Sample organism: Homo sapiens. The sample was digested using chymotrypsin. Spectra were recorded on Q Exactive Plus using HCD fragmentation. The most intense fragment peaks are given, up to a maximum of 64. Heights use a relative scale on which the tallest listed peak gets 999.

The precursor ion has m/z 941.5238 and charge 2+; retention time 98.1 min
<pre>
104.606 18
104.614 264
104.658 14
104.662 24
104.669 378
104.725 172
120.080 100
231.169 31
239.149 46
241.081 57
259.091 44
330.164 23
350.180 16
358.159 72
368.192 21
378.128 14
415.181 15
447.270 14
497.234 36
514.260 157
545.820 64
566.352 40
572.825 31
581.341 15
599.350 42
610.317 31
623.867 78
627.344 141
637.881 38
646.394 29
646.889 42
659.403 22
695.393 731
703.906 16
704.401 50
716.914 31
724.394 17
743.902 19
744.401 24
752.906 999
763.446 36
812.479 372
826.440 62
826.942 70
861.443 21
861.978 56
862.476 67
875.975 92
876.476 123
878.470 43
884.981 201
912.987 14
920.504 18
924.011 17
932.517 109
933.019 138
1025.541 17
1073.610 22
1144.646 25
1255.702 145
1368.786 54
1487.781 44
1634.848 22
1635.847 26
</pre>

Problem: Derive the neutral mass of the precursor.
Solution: 1881.033 Da, found by subtracting 1.00728 from the m/z and multiplying the difference by 2.

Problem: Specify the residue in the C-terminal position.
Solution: Leucine or isoleucine [L/I].

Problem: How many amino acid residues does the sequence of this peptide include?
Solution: Its length is 16 residues.

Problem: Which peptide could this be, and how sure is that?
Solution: [Acetyl]-SEVRLPPLRALDDFVL
Chance of being right: 99%
Competing matches: none in contention

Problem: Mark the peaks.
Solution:
120.080 → imm(F)
231.169 → y2
241.081 → b2-H2O
259.091 → b2
330.164 → a3
358.159 → b3
378.128 → int(DDF)
415.181 → int(ALDD)
497.234 → b4-NH3
514.260 → b4
545.820 → b9++
572.825 → b10-NH3++
581.341 → b10++
599.350 → a5
610.317 → b5-NH3
627.344 → b5
637.881 → b11++
695.393 → b12++
724.394 → b6
743.902 → b13-H2O++
744.401 → b13-H2O++ isotope
752.906 → b13++
812.479 → y14++
826.440 → b14++
826.942 → b14++ isotope
875.975 → b15++
876.476 → b15++ isotope
932.517 → parent-H2O++
933.019 → parent-H2O++ isotope
1073.610 → b9-NH3
1144.646 → b10-NH3
1255.702 → y11
1368.786 → y12
1487.781 → b13-NH3
1634.848 → b14-NH3
1635.847 → b14-NH3 isotope

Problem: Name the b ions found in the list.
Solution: b2, b3, b4, b5, b6, b9, b10, b11, b12, b13, b14 and b15.